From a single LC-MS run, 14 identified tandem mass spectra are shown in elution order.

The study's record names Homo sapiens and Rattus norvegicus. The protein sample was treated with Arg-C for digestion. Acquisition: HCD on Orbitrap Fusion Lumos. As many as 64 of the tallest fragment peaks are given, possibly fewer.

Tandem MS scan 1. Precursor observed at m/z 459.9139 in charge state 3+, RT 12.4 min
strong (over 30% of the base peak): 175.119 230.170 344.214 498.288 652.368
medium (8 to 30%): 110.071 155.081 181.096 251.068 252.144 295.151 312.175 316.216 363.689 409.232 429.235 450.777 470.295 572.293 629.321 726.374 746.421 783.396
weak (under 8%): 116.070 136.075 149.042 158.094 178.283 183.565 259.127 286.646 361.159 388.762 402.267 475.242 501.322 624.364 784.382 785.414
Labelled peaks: y1 +R 175.12 | y2 +H 312.18 | y3 +Y 475.24 | y4 +P 572.29 | y4++ 286.65 | y5 +G 629.32 | y6 +P 726.37 | y6++ 363.69 | y7 +G 783.40 | b2 +[TMT6plex]-GG 344.21 | b4 +PG 498.29 | b6 +PG 652.37 | y1-NH3 158.09 | y2-NH3 295.15 | a2 316.22 | a4 470.30 | a6 624.36 | int(GP) 155.08 | imm. H 110.07 | imm. Y 136.08 | intact tag 230.17
Call: [TMT6plex]-GGPGPGPGPYHR (confident, 99%)
Chemical formula: C59[13C]4H93N18[15N]O16
Bonds covered: 9 of 11
Observed mass: 1376.720 Da

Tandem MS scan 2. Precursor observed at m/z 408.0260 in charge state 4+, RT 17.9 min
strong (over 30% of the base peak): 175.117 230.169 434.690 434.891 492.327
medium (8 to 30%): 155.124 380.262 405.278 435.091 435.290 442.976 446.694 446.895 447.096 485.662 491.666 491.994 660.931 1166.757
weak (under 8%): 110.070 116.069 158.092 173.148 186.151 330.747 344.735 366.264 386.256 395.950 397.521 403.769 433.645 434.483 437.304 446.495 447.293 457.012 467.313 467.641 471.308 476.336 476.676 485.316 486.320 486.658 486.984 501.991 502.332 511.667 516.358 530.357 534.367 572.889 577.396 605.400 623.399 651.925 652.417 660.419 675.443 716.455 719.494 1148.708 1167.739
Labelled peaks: y1 +R 175.12 | y6++ 471.31 | b2++ +[TMT6plex]-TK[TMT6plex] 344.74 | b3++ +A 380.26 | b5+++ +PK[TMT6plex] 405.28 | b6+++ +I 442.98 | b7+++ +Q 485.66 | y1-NH3 158.09 | prec-NH3++++ 403.77 | intact tag 230.17
Call: [TMT6plex]-TK[TMT6plex]APK[TMT6plex]IQR (fairly confident, 90%)
Chemical formula: C65[13C]12H136N17[15N]3O17
Bonds covered: 5 of 7
Observed mass: 1628.075 Da

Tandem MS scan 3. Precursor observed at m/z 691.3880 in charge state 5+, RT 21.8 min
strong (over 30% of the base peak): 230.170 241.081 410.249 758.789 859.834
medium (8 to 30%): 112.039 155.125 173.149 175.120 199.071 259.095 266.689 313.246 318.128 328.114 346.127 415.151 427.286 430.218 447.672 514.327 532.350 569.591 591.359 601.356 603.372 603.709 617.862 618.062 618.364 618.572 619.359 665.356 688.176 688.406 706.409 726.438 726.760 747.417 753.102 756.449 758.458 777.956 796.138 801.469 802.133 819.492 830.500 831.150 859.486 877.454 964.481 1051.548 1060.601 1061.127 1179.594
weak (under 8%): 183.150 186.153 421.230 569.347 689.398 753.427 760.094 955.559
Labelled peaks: y1 +R 175.12 | y2++ +K[TMT6plex] 266.69 | y5 +GTE 819.49 | y5++ 410.25 | y13+++ 726.44 | y14+++ +P 758.79 | y15+++ +Q 801.47 | y17+++ +SS 859.49 | b2 +[Acetyl]-SE 259.10 | b3 +S 346.13 | b6 +SSK[TMT6plex] 877.45 | b7 +S 964.48 | b2-H2O 241.08 | b3-H2O 328.11 | b4-H2O 415.15 | b6-H2O++ 430.22 | a3 318.13 | int(SSSK[TMT6plex]) 619.36 | intact tag 230.17
Call: [Acetyl]-SESSSK[TMT6plex]SSQPLASK[TMT6plex]QEK[TMT6plex]DGTEK[TMT6plex]R (fairly confident, 90%)
Chemical formula: C134[13C]16H254N36[15N]4O51
Bonds covered: 10 of 22
Observed mass: 3451.904 Da

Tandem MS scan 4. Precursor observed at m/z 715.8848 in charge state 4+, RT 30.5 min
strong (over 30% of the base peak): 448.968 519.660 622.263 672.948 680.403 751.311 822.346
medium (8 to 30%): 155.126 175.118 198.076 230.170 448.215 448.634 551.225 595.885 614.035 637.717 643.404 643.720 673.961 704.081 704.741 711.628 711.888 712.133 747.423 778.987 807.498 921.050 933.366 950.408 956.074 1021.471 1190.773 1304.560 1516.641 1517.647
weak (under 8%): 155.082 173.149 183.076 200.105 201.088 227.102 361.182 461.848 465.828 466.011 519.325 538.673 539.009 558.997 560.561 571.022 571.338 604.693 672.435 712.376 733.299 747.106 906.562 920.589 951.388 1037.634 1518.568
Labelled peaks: y1 +R 175.12 | y3 +GE 361.18 | y4 +S 448.22 | y5 +C 551.23 | y6 +A 622.26 | y7 +E 751.31 | y8 +A 822.35 | y9 +Q 950.41 | y13 1304.56 | y15 +PD 1516.64 | b6++ 672.95 | b6+++ 448.97 | b8++ +PD 778.99 | b8+++ 519.66 | b9++ +G 807.50 | b9+++ 538.67 | b10+++ +P 571.02 | b11+++ +E 614.04 | b12++ +A 956.07 | b12+++ 637.72 | b13+++ +Q 680.40 | b14+++ +A 704.08 | b15+++ +E 747.11 | y7-H2O 733.30 | y9-NH3 933.37 | y18-H2O++ 1021.47 | prec-NH3++++ 711.63 | int(GP) 155.08 | int(EA-H2O) 183.08 | int(AQ) 200.11 | int(EA) 201.09 | int(PE) 227.10 | intact tag 230.17 | b9+++ 13C 539.01 | y15 13C 1517.65
Call: [+229.1629]-TK[+229.1629]IK[+229.1629]ADPDGPEAQAEACSGER (fairly confident, 90%)
Observed mass: 2859.510 Da

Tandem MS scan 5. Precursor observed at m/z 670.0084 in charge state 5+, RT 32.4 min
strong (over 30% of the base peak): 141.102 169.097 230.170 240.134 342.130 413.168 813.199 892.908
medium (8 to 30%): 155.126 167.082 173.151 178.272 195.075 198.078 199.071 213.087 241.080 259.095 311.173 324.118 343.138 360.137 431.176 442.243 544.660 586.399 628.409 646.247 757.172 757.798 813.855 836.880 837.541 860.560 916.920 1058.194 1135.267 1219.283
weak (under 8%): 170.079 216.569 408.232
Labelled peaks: y12++ 1135.27 | y12+++ 757.17 | y14++ +PA 1219.28 | y14+++ 813.20 | y15+++ +A 836.88 | y16+++ +A 860.56 | y17+++ +P 892.91 | b2 +[Acetyl]-SE 259.10 | b3 +T 360.14 | b4 +A 431.18 | b2-H2O 241.08 | b3-H2O 342.13 | b4-H2O 413.17 | int(APA) 240.13 | int(APAA) 311.17 | intact tag 230.17
Call: [Acetyl]-SETAPAAPAAPAPAEK[TMT6plex]TPVK[TMT6plex]K[TMT6plex]K[TMT6plex]AR (fairly confident, 90%)
Chemical formula: C139[13C]16H261N35[15N]4O41
Bonds covered: 8 of 23
Observed mass: 3345.006 Da

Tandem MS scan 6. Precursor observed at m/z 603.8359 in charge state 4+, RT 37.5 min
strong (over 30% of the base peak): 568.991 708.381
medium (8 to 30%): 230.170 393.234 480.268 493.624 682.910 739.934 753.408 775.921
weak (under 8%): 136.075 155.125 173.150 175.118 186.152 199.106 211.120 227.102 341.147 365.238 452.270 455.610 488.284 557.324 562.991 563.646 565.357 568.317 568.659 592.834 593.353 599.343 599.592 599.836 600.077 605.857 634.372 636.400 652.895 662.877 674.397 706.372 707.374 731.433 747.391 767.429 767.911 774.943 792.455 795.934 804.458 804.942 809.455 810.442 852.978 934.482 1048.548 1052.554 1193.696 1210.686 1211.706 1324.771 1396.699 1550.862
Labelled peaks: y1 +R 175.12 | y5 809.46 | y8++ +PTK[+229.1629] 682.91 | y8+++ 455.61 | y9++ +N 739.93 | y9+++ 493.62 | y10++ +E 804.46 | y11++ +P 852.98 | y11+++ 568.99 | b1 +[+229.1629]-Y 393.23 | b2 +S 480.27 | b3 +L 593.35 | b4 +D 708.38 | b6 +PE 934.48 | y8-NH3++ 674.40 | y10-NH3++ 795.93 | a1 365.24 | a2 452.27 | a3 565.36 | prec-H2O++++ 599.34 | int(PT) 199.11 | int(PE) 227.10 | int(PEN) 341.15 | imm. Y 136.08 | intact tag 230.17 | prec-H2O++++ 13C 599.59
Call: [+229.1629]-YSLDPENPTK[+229.1629]SCK[+229.1629]SR (fairly confident, 90%)
Observed mass: 2411.314 Da

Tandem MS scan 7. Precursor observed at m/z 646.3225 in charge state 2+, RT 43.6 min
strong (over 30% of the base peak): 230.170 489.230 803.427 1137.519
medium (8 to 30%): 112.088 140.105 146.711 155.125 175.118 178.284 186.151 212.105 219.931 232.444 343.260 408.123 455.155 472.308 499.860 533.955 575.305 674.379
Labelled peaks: y1 +R 175.12 | y4 +PNC 489.23 | b1 +[+229.1629]-L 343.26 | b2 +E 472.31 | b3 +C 575.31 | b4 +V 674.38 | b5 +E 803.43 | imm. R-NH3 112.09 | intact tag 230.17
Call: [+229.1629]-LECVEPNCR (fairly confident, 90%)
Observed mass: 1290.630 Da

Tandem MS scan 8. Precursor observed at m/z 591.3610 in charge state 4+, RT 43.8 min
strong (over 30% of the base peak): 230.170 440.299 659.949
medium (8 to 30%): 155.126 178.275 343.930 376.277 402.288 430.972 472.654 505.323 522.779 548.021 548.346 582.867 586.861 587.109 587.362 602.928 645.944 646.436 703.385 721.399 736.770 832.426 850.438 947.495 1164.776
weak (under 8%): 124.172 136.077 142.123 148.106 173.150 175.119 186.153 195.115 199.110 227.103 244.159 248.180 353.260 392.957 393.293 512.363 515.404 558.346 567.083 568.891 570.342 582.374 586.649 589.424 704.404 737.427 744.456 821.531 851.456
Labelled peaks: y1 +K[TMT6plex] 376.28 | y2 +E 505.32 | y4 +ES 721.40 | y5 +E 850.44 | y6 +P 947.50 | y7++ +P 522.78 | b4++ 602.93 | b4+++ 402.29 | b5++ +N 659.95 | b5+++ 440.30 | b6+++ +P 472.65 | b8++ +PE 821.53 | b8+++ 548.02 | y2-H2O++ 244.16 | y4-H2O 703.39 | y5-H2O 832.43 | prec-H2O++++ 586.86 | prec-NH3++++ 587.11 | int(PP) 195.12 | int(PE-CO) 199.11 | int(PE) 227.10 | intact tag 230.17 | prec-NH3++++ 13C 587.36
Call: [TMT6plex]-K[TMT6plex]K[TMT6plex]LFNPPEESEK[TMT6plex] (confident, 99%)
Chemical formula: C97[13C]16H184N20[15N]4O29
Bonds covered: 7 of 11
Observed mass: 2361.415 Da

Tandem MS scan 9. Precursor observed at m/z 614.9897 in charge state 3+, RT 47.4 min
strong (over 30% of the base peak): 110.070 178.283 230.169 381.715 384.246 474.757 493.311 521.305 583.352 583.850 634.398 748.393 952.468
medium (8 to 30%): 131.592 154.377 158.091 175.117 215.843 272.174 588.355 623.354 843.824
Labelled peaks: y1 +R 175.12 | y5 588.36 | y9 952.47 | b2 +[+229.1629]-PG 384.25 | b3 +H 521.31 | b4 +L 634.40 | b7++ +QEG 474.76 | y1-NH3 158.09 | a3 493.31 | imm. H 110.07 | intact tag 230.17
Call: [+229.1629]-PGHLQEGFGCVVTNR (fairly confident, 90%)
Observed mass: 1841.947 Da

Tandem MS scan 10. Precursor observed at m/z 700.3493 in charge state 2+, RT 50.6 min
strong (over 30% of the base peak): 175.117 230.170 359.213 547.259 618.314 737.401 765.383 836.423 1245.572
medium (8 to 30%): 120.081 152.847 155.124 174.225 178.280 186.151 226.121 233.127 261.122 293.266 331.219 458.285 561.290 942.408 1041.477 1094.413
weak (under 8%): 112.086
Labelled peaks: y1 +R 175.12 | y8 942.41 | y9 +V 1041.48 | b1 +[+229.1629]-E 359.21 | b2 +V 458.29 | b3 +C 561.29 | b4 +G 618.31 | b5 +F 765.38 | b6 +A 836.42 | y4-NH3 547.26 | a1 331.22 | int(PY-CO) 233.13 | int(PY) 261.12 | imm. R-NH3 112.09 | imm. F 120.08 | intact tag 230.17
Call: [+229.1629]-EVCGFAPYER (fairly confident, 90%)
Observed mass: 1398.684 Da

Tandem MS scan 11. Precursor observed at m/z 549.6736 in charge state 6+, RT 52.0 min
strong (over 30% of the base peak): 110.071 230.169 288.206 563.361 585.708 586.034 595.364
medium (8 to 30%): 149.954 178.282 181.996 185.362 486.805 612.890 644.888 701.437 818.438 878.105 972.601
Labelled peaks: y2 +IR 288.21 | y6 972.60 | y6++ 486.81 | y12+++ 585.71 | b6++ 595.36 | b7++ +V 644.89 | b8++ +L 701.44 | imm. H 110.07
Call: [TMT6plex]-K[TMT6plex]QM[Oxidation]VIDVLHPGK[TMT6plex]ATVPK[TMT6plex]TEIR (fairly confident, 90%)
Chemical formula: C137[13C]16H262N34[15N]4O38S
Bonds covered: 6 of 20
Observed mass: 3291.998 Da

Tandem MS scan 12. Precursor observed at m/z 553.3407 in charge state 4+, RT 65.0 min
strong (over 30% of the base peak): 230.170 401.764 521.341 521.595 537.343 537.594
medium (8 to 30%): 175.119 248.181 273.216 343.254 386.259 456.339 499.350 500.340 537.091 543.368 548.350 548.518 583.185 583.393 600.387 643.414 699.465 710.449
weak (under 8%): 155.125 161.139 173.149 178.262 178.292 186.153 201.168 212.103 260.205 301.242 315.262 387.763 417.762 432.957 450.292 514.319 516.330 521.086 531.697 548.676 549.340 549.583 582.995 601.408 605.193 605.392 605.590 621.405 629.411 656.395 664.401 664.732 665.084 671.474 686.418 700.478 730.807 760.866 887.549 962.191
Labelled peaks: y1 +R 175.12 | y6++ 656.40 | b1 +[TMT6plex]-I 343.25 | b2 +L 456.34 | b3 +S 543.37 | b4 +G 600.39 | b5 +V 699.47 | a1 315.26 | prec-CH4SO++++ 537.34 | intact tag 230.17 | prec-CH4SO++++ 13C 537.59
Call: [TMT6plex]-ILSGVVTK[TMT6plex]M[Oxidation]K[TMT6plex]M[Oxidation]QR (fairly confident, 90%)
Chemical formula: C88[13C]12H179N22[15N]3O25S2
Bonds covered: 7 of 12
Observed mass: 2209.334 Da

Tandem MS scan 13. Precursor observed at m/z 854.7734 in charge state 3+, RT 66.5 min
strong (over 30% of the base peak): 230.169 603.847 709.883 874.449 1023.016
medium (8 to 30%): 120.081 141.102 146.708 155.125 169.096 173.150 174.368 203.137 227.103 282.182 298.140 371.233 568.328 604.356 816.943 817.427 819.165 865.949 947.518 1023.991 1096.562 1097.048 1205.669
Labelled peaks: y2 +LA 203.14 | y4 +PA 371.23 | b7++ 568.33 | b8++ +A 603.85 | b10++ +PD 709.88 | b12++ +VD 816.94 | b13++ +D 874.45 | b16++ +PEA 1023.02 | b17++ +F 1096.56 | b13-NH3++ 865.95 | int(PE) 227.10 | int(PAL) 282.18 | int(PEA) 298.14 | imm. F 120.08
Call: [TMT6plex]-TDK[TMT6plex]SSASAPDVDDPEAFPALA (fairly confident, 90%)
Chemical formula: C106[13C]8H178N24[15N]2O40
Bonds covered: 8 of 20
Observed mass: 2561.298 Da

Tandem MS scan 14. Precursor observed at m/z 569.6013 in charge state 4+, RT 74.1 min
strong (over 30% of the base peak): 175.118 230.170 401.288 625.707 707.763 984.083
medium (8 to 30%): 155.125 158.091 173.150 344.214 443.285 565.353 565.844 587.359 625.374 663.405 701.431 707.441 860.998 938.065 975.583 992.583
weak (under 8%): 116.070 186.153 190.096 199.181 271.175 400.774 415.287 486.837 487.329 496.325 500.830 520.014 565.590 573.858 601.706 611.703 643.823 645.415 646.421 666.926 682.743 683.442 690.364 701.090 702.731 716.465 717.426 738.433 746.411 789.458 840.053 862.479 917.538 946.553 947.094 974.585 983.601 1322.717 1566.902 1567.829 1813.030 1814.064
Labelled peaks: y1 +R 175.12 | y3 +LI 401.29 | y5 +AD 587.36 | y6 +C 690.36 | y8++ +K[+229.1629]V 573.86 | y11++ +SLE 738.43 | y12+++ +K[+229.1629] 611.70 | b1 +[+229.1629]-N 344.21 | b2 +V 443.29 | b3++ +K[+229.1629] 400.77 | b5++ +SL 500.83 | b6++ +E 565.35 | b7+++ +K[+229.1629] 496.33 | b11++ 938.07 | b11+++ 625.71 | b12+++ +L 663.41 | b13+++ +I 701.09 | y1-NH3 158.09 | y2-NH3 271.18 | a2 415.29 | intact tag 230.17 | b13+++ 13C 701.43
Call: [+229.1629]-NVK[+229.1629]SLEK[+229.1629]VCADLIR (fairly confident, 90%)
Observed mass: 2274.376 Da